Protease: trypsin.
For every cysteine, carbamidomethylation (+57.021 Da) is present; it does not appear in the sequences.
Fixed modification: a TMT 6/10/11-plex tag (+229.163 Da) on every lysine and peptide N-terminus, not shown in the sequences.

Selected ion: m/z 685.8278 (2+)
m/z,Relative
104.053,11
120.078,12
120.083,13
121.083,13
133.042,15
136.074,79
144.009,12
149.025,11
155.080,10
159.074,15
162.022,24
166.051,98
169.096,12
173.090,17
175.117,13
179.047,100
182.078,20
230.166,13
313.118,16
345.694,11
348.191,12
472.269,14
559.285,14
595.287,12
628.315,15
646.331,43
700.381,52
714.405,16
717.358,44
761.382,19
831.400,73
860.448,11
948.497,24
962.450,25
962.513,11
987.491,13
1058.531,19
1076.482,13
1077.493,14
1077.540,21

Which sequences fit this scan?
#1 EAESANMNLY [near certain]

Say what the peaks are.
136.074	Y immonium
831.400	b6
717.358	b5
646.331	b4
962.450	b7
182.078	y1
628.315	b4-H2O
559.285	b3
1077.493	b8 isotope
1076.482	b8
104.053	M immonium

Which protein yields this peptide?
Polyadenylate-binding protein (HaLaN_02092, A0A699YML2, Haematococcus lacustris), residues 296 to 305 (not unique: other genes encoding it, 1).

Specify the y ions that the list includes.
y1.